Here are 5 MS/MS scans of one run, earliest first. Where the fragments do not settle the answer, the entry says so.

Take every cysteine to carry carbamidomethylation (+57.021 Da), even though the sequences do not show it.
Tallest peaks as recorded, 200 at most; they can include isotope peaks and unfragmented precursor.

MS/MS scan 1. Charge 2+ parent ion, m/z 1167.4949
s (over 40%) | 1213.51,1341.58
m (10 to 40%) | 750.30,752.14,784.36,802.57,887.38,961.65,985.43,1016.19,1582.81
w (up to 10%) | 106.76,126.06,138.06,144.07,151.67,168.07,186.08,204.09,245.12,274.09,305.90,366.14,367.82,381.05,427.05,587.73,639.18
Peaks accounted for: 1213.51 y13, 1341.58 y14, 985.43 y10, 784.36 y8, 750.30 b7
Peptide candidates: {"N(+0.98)GQGTYQNQQGGNSNSSGGFSSR isolated at M+1": 0.55}

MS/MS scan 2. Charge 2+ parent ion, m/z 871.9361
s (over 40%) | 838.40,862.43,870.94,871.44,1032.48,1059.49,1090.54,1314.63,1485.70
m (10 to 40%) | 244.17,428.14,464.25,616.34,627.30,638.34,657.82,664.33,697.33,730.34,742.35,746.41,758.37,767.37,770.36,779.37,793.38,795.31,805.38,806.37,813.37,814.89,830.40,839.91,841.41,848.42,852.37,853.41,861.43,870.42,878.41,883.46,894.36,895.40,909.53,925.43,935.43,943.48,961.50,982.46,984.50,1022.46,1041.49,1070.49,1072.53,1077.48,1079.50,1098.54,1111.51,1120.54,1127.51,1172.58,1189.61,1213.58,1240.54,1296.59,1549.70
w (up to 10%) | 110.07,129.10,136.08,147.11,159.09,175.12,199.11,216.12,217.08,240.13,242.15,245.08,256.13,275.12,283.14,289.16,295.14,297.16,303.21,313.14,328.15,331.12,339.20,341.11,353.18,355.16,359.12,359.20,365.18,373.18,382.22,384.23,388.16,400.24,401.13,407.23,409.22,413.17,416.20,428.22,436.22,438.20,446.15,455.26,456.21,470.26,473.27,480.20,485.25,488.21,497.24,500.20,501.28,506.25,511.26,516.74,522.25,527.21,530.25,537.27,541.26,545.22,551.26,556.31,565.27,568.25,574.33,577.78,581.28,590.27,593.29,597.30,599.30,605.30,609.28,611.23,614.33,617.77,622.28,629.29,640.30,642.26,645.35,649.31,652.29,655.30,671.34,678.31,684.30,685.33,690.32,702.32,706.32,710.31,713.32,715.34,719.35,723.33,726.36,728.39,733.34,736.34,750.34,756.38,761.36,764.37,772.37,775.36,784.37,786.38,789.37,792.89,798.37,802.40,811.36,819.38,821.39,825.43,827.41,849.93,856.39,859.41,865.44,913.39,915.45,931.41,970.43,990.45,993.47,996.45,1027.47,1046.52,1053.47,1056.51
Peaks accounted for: 862.43 prec-H2O++, 1314.63 y13, 1213.58 y12, 1296.59 y13-H2O, 883.46 y9, 1098.54 y11, 746.41 y8, 1079.50 b10-H2O, 779.37 y15++, 244.17 y2, 770.36 y15-H2O++, 806.37 y16-NH3++, 984.50 y10, 742.35 y14-NH3++, 657.82 y13++, 814.89 y16++, 798.37 b16++, 996.45 b9, 649.31 y13-NH3++, 574.33 y6, 400.24 a4, 645.35 y7, 129.10 y1-H2O, 865.44 y9-H2O, 455.26 y5-H2O, 728.39 y8-H2O, 428.22 b4, 147.11 y1, 473.27 y5, 159.09 imm W, 511.26 b5-H2O, 789.37 b16-H2O++, 242.15 b3, 331.12 TDN internal, 556.31 y6-H2O, 690.32 b14-H2O++, 110.07 imm H, 256.13 GTP internal, 384.23 y4-H2O, 541.26 y11-NH3++
Peptide candidates: {"LAGWTDNTHTATAGTPK isolated at M+1": 0.99}
Mods: none; Monoisotopic mass: 1740.8431 Da; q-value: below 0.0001; Source protein: Dense granule protein GRA9 (BN1205_000810, B6KHS2); Protein positions: 212-228; Protein's organism: Toxoplasma gondii

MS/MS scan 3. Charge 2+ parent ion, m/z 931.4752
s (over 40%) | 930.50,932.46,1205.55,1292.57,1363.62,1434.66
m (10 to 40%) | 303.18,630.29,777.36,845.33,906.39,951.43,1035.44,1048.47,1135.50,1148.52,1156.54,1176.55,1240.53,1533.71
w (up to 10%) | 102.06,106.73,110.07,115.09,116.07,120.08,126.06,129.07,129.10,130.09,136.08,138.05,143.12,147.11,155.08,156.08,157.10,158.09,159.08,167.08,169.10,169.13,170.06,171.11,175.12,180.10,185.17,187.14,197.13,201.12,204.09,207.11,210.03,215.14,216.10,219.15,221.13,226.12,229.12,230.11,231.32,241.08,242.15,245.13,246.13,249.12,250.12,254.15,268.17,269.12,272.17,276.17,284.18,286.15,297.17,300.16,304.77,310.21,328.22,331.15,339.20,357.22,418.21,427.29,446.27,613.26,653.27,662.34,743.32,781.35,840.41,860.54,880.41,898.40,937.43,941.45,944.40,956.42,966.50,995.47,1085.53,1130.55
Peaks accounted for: 1434.66 y13, 1363.62 y12, 1292.57 y11, 1205.55 y10, 1035.44 y8, 777.36 y6, 630.29 y5, 906.39 y7, 303.18 y2, 1148.52 y9, 215.14 b2, 328.22 b3, 418.21 y3, 613.26 y5-NH3, 187.14 a2, 175.12 y1, 427.29 b4, 120.08 imm F, 197.13 b2-H2O, 242.15 VAA internal, 300.16 GLE internal, 216.10 ASG internal, 171.11 VA internal, 310.21 b3-H2O, 245.13 FP internal, 143.12 VA-CO internal, 158.09 y1-NH3, 230.11 AAS internal, 102.06 imm E
Peptide candidates: {"TLLVAASGLEEFPDDQR isolated at M+1": 0.99}
Mods: none; Monoisotopic mass: 1859.9265 Da; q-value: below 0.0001; Source protein: TPR domain-containing protein (BN1205_002380, B6KHF9); Protein positions: 895-911; Protein's organism: Toxoplasma gondii

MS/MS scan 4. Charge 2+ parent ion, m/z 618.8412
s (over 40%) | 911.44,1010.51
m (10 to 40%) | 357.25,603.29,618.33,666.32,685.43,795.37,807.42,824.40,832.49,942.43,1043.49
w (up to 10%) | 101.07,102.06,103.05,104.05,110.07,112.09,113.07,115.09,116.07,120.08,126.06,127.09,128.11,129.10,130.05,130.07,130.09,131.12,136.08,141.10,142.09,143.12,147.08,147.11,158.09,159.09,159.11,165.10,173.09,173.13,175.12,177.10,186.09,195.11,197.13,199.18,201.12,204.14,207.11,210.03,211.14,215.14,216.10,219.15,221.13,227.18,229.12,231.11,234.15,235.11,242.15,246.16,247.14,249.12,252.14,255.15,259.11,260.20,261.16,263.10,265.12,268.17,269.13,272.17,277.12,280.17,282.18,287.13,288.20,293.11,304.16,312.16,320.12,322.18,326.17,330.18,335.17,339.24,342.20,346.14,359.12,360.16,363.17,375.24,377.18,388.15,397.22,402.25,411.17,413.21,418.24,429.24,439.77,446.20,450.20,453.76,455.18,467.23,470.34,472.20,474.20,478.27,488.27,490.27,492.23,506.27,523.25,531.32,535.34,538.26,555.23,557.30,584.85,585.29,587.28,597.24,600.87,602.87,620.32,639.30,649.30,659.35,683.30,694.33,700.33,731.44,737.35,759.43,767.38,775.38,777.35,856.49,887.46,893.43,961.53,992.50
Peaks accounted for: 911.44 y8, 1010.51 y9, 824.40 y7, 603.29 y5-NH3, 767.38 y6, 199.18 a2, 227.18 b2, 120.08 imm F, 992.50 y9-H2O, 893.43 y8-H2O, 175.12 y1, 402.25 y4, 246.16 y2, 159.09 imm W, 158.09 y1-NH3, 112.09 imm R-NH3
Peptide candidates: {"LLVSGFW(+31.99)GVAR": 0.90}
Mods: dioxidation on W7; Monoisotopic mass: 1235.6663 Da; Error: +1.3 ppm; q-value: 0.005; Source protein: 7-dehydrocholesterol reductase (DHCR7, Q9UBM7); Protein positions: 394-404; Protein's organism: Homo sapiens

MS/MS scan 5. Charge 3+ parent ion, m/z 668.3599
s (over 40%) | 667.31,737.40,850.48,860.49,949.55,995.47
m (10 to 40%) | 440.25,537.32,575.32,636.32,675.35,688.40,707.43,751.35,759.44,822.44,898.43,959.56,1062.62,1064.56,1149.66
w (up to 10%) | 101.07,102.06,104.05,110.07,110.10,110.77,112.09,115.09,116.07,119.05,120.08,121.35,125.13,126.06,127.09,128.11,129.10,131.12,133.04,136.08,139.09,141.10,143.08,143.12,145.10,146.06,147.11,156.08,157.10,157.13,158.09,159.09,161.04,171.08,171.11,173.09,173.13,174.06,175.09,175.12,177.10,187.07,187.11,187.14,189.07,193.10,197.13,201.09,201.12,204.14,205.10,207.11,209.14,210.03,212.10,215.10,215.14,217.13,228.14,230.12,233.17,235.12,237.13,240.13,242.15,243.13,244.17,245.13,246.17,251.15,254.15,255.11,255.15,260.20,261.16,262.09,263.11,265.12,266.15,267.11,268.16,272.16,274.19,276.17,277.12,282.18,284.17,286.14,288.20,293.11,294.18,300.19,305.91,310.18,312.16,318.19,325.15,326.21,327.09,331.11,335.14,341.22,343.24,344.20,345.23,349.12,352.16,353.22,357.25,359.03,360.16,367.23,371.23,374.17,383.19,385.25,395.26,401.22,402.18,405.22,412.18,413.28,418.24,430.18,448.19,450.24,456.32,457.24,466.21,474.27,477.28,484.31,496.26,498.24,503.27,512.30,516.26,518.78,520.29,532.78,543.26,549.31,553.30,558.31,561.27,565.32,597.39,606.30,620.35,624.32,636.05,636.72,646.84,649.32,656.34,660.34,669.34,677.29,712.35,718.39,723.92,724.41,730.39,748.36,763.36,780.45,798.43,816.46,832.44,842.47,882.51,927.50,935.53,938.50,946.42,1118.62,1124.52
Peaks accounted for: 860.49 y8, 759.44 y7, 959.56 y9, 688.40 y6, 575.32 y5, 272.16 VTA internal, 175.12 y1, 254.15 VTA-H2O internal, 430.18 b4-H2O, 656.34 b6-H2O, 345.23 y3, 300.19 SVL internal, 543.26 b5-H2O, 561.27 b5, 474.27 y4, 262.09 b2, 331.11 b3-H2O, 448.19 b4, 282.18 SVL-H2O internal, 457.24 y4-NH3, 413.28 SVLL internal, 385.25 VTAL internal, 349.12 b3, 288.20 y2, 158.09 y1-NH3, 102.06 imm E, 133.04 a1, 112.09 imm R-NH3
Peptide candidates: {"CTSVLLPNGTVTALTEGIR isolated at M+1": 0.50, "CTSVLLPN(+0.98)GTVTALTEGIR": 0.50}
Deamidation and a 13C precursor both add about 1 Da.
Source protein: P-type Ca(2+) transporter (BN1205_025160, B6KJD0); Protein positions: 577-595; Protein's organism: Toxoplasma gondii

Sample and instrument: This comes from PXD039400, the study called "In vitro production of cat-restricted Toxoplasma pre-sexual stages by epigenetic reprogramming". The study covers Homo sapiens and Toxoplasma gondii RH. Experimental condition: strain: RH AP2XII-1 mAID / AP2XI-2 mAID; material: infected human foreskin fibroblast cells; genotype: AP2XII-1 and AP2XI-2 conditional double knockdown (auxin-inducible degron); treatment: indole-3-acetic acid (AP2 depletion); time: 48 h; medium: DMEM with 10% fetal bovine serum. Digested with trypsin. The data come from Q Exactive HF.